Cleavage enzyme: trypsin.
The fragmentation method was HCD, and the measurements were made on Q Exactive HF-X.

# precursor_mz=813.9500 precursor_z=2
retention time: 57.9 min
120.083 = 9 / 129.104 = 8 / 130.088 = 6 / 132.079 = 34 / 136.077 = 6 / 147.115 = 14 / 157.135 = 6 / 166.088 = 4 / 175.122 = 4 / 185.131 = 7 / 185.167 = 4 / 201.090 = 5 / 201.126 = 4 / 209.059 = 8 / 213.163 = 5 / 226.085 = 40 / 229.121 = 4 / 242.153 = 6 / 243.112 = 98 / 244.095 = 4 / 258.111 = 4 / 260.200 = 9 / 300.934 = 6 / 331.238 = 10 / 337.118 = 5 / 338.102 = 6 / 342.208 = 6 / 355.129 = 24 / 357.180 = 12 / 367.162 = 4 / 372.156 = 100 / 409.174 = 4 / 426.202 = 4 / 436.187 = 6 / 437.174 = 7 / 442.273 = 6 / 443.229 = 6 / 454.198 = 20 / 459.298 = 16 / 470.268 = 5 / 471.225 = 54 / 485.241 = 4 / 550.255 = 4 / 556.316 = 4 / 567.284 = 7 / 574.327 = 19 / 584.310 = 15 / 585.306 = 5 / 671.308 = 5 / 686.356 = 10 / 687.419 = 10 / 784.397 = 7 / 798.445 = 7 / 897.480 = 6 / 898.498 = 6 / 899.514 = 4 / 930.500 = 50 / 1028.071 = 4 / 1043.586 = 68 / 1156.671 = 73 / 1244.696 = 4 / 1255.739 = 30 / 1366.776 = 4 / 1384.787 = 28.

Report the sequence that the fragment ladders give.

Precursor record: m/z 813.9500 | charge 2+ | neutral mass 1625.885 Da.

y ions, from the C-terminus, starting at water plus a proton (19.018):
y1 147.115: +128.097 = K
y2 260.200: +113.085 = L/I
y3 331.238: +71.038 = A
y4 459.298: +128.060 = Q
y5 574.327: +115.029 = D
y(n) 930.500: +356.173 = unidentified residues
y(n) 1043.586: +113.086 = L/I
y(n) 1156.671: +113.085 = L/I
y(n) 1255.739: +99.068 = V
y(n) 1384.787: +129.048 = E
Subtract the last y ion from the whole peptide (MH+): 242.11 = a gap that may be N + Q (this step gives no order)

Beginning at a proton (1.007), read the b ions from the N-terminus:
b2 243.112: +242.105 = a gap that may be N + Q (this step gives no order)
b3 372.156: +129.044 = E
b4 471.225: +99.069 = V
b5 584.310: +113.085 = L/I

From these steps alone: (242.105 Da)EVLL(356.173 Da)DQALK. Read L as L or I.

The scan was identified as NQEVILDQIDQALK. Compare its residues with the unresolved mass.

Gap 242.105 -> NQ (242.102)
Gap 356.173 -> DQI (356.170)
Calculated mass 1625.862 Da; observed 1625.885 Da.

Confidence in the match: 99%
Labelled peaks: 129.104 y1-H2O; 130.088 y1-NH3; 147.115 y1; 157.135 int. AL-CO; 185.131 int. AL; 185.167 int. VI-CO; 201.126 int. EV-CO; 213.163 int. VI; 226.085 b2-NH3; 229.121 int. EV; 242.153 int. QI; 243.112 b2; 244.095 int. DQ; 258.111 int. QE; 260.200 y2; 331.238 y3; 342.208 int. EVI; 355.129 b3-NH3; 357.180 int. QEV; 372.156 b3; 442.273 y4-NH3; 443.229 a4; 454.198 b4-NH3; 459.298 y4; 470.268 int. QEVI; 471.225 b4; 485.241 int. QIDQ; 556.316 y5-H2O; 567.284 b5-NH3; 574.327 y5; 584.310 b5; 798.445 y7-NH3; 930.500 y8; 1043.586 y9; 1156.671 y10; 1255.739 y11; 1366.776 y12-H2O; 1384.787 y12